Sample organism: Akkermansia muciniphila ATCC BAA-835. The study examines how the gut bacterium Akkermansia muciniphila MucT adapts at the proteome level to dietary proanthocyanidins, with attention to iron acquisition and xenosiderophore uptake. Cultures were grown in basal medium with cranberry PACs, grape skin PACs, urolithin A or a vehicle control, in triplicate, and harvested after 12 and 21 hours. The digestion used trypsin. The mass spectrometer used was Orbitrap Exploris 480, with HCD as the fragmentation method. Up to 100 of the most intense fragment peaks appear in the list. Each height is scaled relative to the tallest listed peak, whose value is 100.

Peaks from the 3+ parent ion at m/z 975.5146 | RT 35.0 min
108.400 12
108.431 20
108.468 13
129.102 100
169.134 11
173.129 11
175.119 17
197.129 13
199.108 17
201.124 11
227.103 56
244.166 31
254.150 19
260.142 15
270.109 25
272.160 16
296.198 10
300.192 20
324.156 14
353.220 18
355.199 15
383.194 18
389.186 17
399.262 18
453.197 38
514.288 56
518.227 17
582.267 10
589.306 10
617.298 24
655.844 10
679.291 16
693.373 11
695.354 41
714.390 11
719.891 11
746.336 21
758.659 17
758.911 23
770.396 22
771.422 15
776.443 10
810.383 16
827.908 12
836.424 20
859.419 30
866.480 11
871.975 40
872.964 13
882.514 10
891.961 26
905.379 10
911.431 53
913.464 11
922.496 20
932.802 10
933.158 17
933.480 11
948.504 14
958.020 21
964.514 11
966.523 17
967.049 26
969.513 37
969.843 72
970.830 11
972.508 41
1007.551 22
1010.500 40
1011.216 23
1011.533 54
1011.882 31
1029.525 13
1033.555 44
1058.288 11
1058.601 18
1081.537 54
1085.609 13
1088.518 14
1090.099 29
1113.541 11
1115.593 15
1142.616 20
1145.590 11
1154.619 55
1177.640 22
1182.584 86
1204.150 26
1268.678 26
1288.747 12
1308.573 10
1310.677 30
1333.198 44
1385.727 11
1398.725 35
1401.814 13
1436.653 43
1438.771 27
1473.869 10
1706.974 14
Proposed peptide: KMEEVEIIGIKDTQKTAVTDIEMFR
Match confidence: 99%
Modified residues: none | Formula: C127H214N32O42S2 | Monoisotopic mass: 2923.5035 Da | Explained intensity: 54% | Bond coverage: 21 of 24 | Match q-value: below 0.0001 | Taxon: Akkermansia muciniphila | Neutral mass: 2923.522 Da | Residues the ladder does not order: T13-Q14, E22-F24
Fragment annotation:
  1182.584 y10+
  969.843 precursor-NH3+++
  1154.619 y20++
  1081.537 y9+
  1011.533 b9-H2O+
  911.431 y7+
  1033.555 y18++
  1333.198 y23++
  695.354 y5+
  972.508 b8+
  1010.500 y8+
  871.975 b15++
  969.513 precursor-H2O+++
  1398.725 y24++
  859.419 b7+
  1310.677 y11+
  1090.099 y19++
  1204.150 y21++
  1268.678 y22++
  891.961 y15++
  617.298 b5+
  770.396 y13++
  1007.551 b18++
  958.020 b17++
  746.336 b6+
  1142.616 b10+
  922.496 b16++
  254.150 int(TAV-H2O)
  175.119 y1+
  389.186 b3+
  518.227 b4+
  810.383 y6+
  272.160 int(TAV)
  1115.593 b20++
  260.142 b2+
  948.504 y16++
  1029.525 b9+
  827.908 y14++
  173.129 int(VT-CO)
  693.373 b12++
  1385.727 b12+
  201.124 int(VT)
  655.844 y11++
  589.306 a5+
  582.267 y4+